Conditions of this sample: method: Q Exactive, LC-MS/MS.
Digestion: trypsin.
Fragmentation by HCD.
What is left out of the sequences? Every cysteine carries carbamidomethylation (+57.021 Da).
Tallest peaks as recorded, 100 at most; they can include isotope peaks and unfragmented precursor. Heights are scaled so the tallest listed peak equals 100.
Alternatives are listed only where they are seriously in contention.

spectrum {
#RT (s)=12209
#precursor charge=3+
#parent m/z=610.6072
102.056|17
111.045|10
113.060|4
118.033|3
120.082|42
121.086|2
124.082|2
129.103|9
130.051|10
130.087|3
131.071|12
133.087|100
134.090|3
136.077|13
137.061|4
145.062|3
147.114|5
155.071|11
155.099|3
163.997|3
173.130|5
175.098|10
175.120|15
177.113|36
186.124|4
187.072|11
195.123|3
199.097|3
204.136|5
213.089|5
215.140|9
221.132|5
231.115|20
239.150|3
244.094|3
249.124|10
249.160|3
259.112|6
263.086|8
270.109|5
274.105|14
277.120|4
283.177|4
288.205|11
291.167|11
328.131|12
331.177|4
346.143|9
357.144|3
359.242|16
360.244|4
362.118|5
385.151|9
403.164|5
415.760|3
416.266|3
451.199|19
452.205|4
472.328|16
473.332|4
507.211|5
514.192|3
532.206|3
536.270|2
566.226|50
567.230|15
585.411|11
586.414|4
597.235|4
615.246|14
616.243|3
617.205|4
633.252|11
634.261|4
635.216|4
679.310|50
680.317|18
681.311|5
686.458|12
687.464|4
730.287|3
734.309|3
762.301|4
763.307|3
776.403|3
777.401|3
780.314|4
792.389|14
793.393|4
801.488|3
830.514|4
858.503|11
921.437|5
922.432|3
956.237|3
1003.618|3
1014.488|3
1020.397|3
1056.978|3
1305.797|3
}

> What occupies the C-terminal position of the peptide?
Lysine [K].

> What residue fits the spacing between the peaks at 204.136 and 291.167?
Measured gap 87.031 versus residue mass 87.032: a match to serine (S).

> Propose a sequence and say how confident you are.
[Gln->pyro-Glu]-QFSGETFEEIIDCSGK (high, 99%)

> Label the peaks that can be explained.
* 102.056 = immonium E
* 120.082 = immonium F
* 121.086 = immonium F iso1
* 129.103 = y1-H2O
* 130.087 = y1-NH3
* 147.114 = y1
* 186.124 = y2-H2O
* 204.136 = y2
* 231.115 = a2
* 259.112 = b2
* 274.105 = internal SGE
* 291.167 = y3
* 328.131 = b3-H2O
* 346.143 = b3
* 385.151 = b4-H2O
* 403.164 = b4
* 451.199 = y4
* 452.205 = y4 iso1
* 507.211 = internal ETFE
* 514.192 = b5-H2O
* 532.206 = b5
* 566.226 = y5
* 567.230 = y5 iso1
* 615.246 = b6-H2O
* 633.252 = b6
* 634.261 = b6 iso1
* 679.310 = y6
* 680.317 = y6 iso1
* 762.301 = b7-H2O
* 763.307 = b7-H2O iso1
* 780.314 = b7
* 792.389 = y7
* 793.393 = y7 iso1
* 921.437 = y8
* 922.432 = y8 iso1
* 1020.397 = b9-H2O

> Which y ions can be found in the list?
y1, y2, y3, y4, y5, y6, y7 and y8.